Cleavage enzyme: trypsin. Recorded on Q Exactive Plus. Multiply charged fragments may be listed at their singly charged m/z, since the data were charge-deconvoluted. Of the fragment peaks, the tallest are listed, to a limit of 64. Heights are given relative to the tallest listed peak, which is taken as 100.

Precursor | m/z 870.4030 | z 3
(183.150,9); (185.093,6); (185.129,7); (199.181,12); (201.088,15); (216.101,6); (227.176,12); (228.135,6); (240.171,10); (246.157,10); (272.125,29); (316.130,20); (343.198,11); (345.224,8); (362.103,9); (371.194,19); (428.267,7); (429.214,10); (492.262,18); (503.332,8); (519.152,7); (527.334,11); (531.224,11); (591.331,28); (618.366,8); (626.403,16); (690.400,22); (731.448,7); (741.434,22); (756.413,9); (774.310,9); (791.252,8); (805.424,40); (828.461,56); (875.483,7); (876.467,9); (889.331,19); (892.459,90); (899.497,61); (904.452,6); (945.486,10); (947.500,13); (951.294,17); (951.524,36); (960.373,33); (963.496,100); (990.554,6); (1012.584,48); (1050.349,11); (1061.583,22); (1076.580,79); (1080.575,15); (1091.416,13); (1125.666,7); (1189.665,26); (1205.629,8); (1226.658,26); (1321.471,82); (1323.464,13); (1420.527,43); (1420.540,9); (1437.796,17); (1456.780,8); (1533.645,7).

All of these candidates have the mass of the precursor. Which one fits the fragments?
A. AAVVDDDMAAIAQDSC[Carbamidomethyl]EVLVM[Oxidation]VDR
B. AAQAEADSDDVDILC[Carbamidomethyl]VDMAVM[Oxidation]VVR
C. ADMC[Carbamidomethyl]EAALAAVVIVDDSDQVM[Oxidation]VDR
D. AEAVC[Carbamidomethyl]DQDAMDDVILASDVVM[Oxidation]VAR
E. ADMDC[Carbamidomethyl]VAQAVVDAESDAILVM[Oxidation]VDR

Answer: D (AEAVC[Carbamidomethyl]DQDAMDDVILASDVVM[Oxidation]VAR). b and y ions matched to peaks: 0 for A, 1 for B, 0 for C, 20 for D and 0 for E.

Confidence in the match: firm
What each peak is: 963.496 y9, 892.459 y8, 1321.471 b12, 1076.580 y10, 899.497 y9-64, 828.461 y8-64, 1012.584 y10-64, 805.424 y7, 960.373 b9, 272.125 b3, 591.331 y5, 1189.665 y11, 690.400 y6, 889.331 b8, 371.194 b4, 492.262 y4, 626.403 y6-64, 201.088 b2, 1091.416 b10, 199.181 IL-28 internal, 227.176 IL internal, 531.224 b5, 343.198 a4, 527.334 y5-64, 246.157 y2, 945.486 y9-18, 1420.540 b13, 362.103 MDD internal, 774.310 b7, 345.224 y3, 1125.666 y11-64, 185.129 LA internal, 519.152 C[Carbamidomethyl]DQD internal